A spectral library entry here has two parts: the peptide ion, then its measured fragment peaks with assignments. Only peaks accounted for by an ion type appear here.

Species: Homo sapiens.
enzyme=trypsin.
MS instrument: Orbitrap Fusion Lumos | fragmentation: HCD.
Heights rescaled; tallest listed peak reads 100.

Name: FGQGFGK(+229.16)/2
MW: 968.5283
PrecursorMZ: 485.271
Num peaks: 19
120.081 66 imm. F
158.092 2 internal GQ-CO
177.102 11 a2
186.087 9 internal GQ
205.097 11 b2
230.170 32 intact tag
243.108 6 internal GQG
305.162 2 a3
316.129 4 b3-NH3
333.155 5 b3
362.183 2 a4
373.150 3 b4-NH3
376.276 34 y1
390.177 3 b4
433.297 100 y2
580.365 35 y3
637.386 80 y4
748.419 7 y5-NH3
805.433 4 y6-NH3
Estimated confidence: highly likely, 95%

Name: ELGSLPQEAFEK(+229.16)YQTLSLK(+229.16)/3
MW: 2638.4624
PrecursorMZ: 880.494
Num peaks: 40
120.080 8 imm. F
136.075 5 imm. Y
198.123 5 internal PQ-CO
215.138 23 a2
225.123 17 b2-H2O
226.119 18 internal PQ
230.170 30 intact tag
240.133 9 internal LGS-H2O
243.134 9 b2
258.144 5 internal LGS
300.155 4 b3
355.162 13 internal PQE
359.193 3 a4
369.177 17 b4-H2O
376.276 28 y1
387.188 8 b4
426.198 8 internal PQEA
482.262 5 b5-H2O
489.361 11 y2
576.392 27 y3
689.474 12 y4
719.953 8 y8++
784.477 6 y9++
784.982 10 y9++ isotope
790.524 14 y5
858.004 8 y10++
858.511 12 y10++ isotope
893.526 12 y11++
894.032 22 y11++ isotope
918.580 8 y6
949.548 3 y12-NH3++
958.050 13 y12++
958.551 22 y12++ isotope
1013.569 5 y13-NH3++
1022.074 6 y13++
1022.576 11 y13++ isotope
1062.099 11 y14-NH3++
1070.606 44 y14++
1071.108 100 y14++ isotope
1081.638 11 y7
Estimated confidence: almost certain, 99%

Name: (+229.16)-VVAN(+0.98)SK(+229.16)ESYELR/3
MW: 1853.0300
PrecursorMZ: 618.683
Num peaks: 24
136.075 21 imm. Y
158.092 5 y1-NH3
175.118 34 y1
230.169 71 intact tag
271.175 7 y2-NH3
288.203 52 y2
301.243 12 a1
329.238 24 b1
428.307 19 b2
499.345 11 b3
529.828 6 b6++
594.356 10 b7++
612.679 11 precursor-H2O+++
614.370 47 b4
620.840 100 y8++
628.864 8 b8-H2O++
637.871 11 b8++
667.341 13 y5
678.356 15 y9++
713.872 12 y10++
719.404 14 b9++
763.404 26 y11++
783.925 51 b10++
840.461 20 b11++
Estimated confidence: almost certain, 99%

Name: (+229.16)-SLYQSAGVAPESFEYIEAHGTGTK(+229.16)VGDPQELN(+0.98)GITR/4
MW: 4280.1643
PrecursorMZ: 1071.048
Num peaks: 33
110.071 7 imm. H
136.075 5 imm. Y
175.118 5 y1
199.107 4 internal PE-CO
227.103 8 internal PE
230.170 13 intact tag
296.125 8 internal PES-H2O
314.135 11 internal PES
430.286 11 b2
446.273 55 y4
561.302 5 y5
590.247 12 internal PESFE
593.349 17 b3
674.381 7 y6
721.409 26 b4
753.311 8 internal PESFEY
808.444 12 b5
879.477 17 b6
936.499 61 b7
987.028 24 y17++
1007.571 13 a8
1028.535 100 y9
1035.564 44 b8
1055.557 7 y18++
1056.054 16 y18++ isotope
1082.558 7 y19-NH3++
1091.077 15 y19++
1106.601 58 b9
1147.091 7 y20-NH3++
1155.591 17 y20++
1200.580 8 y11
1212.149 6 y21++
1212.641 10 y21++ isotope
Estimated confidence: almost certain, 99%

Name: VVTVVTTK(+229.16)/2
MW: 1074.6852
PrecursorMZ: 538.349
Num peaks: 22
171.149 37 a2
173.128 33 internal VT-CO
183.113 4 internal VT-H2O
199.144 25 b2
201.123 22 internal VT
230.170 16 intact tag
282.181 46 b3-H2O
300.192 31 b3
330.220 2 y4-H2O++
371.266 5 a4
376.276 36 y1
381.250 18 b4-H2O
399.261 8 b4
459.314 2 y2-H2O
477.324 41 y2
560.360 3 y3-H2O
578.370 100 y3
659.428 4 y4-H2O
677.439 84 y4
776.507 18 y5
859.541 2 y6-H2O
877.553 26 y6
Estimated confidence: almost certain, 99%